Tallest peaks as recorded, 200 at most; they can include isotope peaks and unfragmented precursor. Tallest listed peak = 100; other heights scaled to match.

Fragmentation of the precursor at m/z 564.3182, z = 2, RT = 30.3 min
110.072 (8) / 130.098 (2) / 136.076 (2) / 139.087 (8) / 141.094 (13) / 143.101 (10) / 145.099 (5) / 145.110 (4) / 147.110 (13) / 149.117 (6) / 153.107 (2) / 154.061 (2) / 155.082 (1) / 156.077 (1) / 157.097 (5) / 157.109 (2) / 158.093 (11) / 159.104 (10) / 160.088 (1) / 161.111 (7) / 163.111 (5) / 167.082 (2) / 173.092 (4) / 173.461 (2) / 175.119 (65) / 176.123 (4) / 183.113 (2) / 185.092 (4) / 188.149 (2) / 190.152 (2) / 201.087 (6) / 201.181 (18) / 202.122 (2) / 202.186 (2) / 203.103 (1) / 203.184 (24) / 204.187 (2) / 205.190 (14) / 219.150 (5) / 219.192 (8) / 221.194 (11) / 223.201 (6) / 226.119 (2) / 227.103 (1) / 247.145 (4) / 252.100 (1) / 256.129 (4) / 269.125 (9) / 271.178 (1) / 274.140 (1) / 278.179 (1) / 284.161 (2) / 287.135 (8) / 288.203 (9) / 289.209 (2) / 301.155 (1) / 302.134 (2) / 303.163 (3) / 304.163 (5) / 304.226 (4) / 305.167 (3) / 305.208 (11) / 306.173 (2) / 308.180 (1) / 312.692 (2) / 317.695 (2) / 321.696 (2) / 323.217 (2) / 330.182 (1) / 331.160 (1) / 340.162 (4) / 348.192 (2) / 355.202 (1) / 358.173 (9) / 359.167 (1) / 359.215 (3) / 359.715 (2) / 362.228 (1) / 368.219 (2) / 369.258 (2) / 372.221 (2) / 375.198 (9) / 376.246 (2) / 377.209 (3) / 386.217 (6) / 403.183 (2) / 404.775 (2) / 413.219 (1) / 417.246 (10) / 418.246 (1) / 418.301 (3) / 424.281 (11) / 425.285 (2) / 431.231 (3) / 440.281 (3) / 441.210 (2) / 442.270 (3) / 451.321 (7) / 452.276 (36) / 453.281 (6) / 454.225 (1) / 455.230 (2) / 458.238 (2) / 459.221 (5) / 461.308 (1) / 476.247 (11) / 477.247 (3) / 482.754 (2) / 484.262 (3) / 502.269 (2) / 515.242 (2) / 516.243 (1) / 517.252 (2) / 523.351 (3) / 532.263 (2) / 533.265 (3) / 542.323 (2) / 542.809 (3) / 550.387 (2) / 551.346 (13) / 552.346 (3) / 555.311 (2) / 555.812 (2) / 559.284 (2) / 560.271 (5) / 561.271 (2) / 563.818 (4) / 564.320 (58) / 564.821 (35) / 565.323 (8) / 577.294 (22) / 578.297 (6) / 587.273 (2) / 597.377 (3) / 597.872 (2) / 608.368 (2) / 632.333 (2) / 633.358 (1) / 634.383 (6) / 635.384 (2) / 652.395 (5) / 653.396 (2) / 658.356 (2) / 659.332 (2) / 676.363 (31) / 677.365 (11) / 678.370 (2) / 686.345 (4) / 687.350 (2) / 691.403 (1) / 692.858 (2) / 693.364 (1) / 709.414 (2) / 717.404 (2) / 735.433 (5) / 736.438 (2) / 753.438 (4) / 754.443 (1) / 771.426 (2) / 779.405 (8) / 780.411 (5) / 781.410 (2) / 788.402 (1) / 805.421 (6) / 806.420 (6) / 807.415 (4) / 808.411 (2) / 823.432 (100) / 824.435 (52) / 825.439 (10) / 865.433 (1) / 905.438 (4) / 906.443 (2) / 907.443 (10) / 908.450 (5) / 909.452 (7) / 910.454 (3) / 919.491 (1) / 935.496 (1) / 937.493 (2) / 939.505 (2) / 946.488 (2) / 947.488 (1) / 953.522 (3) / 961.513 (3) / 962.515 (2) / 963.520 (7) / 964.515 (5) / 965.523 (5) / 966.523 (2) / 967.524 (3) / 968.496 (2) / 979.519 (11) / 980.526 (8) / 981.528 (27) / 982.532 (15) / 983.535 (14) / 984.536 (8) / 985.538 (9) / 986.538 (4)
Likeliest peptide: [+304.2054]-FVTTAER
Match probability: 0.99
Alternative assignments: -
Chemical formula: C43[13C]7H82N13[15N]O15
Calculated mass: 1126.6289 Da
Bonds covered: 6 of 6
Precursor neutral mass: 1126.622 Da
Termini: one end was not made by the enzyme
Interpreted peaks:
* 175.119 = y(1)
* 564.320 = precursor(2+)
* 452.276 = b(1)
* 564.821 = precursor(2+)+i
* 676.363 = y(6)
* 577.294 = y(5)
* 551.346 = b(2)
* 424.281 = a(1)
* 677.365 = y(6)+i
* 476.247 = y(4)
* 158.093 = y(1)-NH3
* 358.173 = y(3)-NH3
* 375.198 = y(3)
* 287.135 = y(2)-NH3
* 565.323 = precursor(2+)+2i
* 453.281 = b(1)+i
* 578.297 = y(5)+i
* 634.383 = b(3)-H2O
* 304.163 = y(2)
* 560.271 = y(5)-NH3
* 652.395 = b(3)
* 735.433 = b(4)-H2O
* 459.221 = y(4)-NH3
* 753.438 = b(4)
* 176.123 = y(1)+i
* 256.129 = internal TTA-H2O
* 523.351 = a(2)
* 552.346 = b(2)+i
* 953.522 = b(6)
* 477.247 = y(4)+i
* 305.167 = y(2)+i
* 302.134 = internal TAE
* 659.332 = y(6)-NH3
* 736.438 = b(4)-H2O+i
* 658.356 = y(6)-H2O
* 559.284 = y(5)-H2O
* 403.183 = internal TTAE
* 555.311 = precursor-H2O(2+)
* 561.271 = y(5)-NH3+i
* 157.109 = y(1)-H2O
* 555.812 = precursor-H2O(2+)+i
* 635.384 = b(3)-H2O+i
* 653.396 = b(3)+i
* 458.238 = y(4)-H2O
* 678.370 = y(6)+2i
* 425.285 = a(1)+i
* 754.443 = b(4)+i
* 274.140 = internal TTA
* 935.496 = b(6)-H2O

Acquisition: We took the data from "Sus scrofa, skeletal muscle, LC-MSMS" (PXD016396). Source species: Sus scrofa domesticus. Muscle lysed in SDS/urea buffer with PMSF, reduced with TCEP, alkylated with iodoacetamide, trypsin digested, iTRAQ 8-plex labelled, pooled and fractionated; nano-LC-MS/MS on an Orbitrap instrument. Protein digestion was performed with trypsin. Note that the data were acquired on Orbitrap Fusion with HCD fragmentation.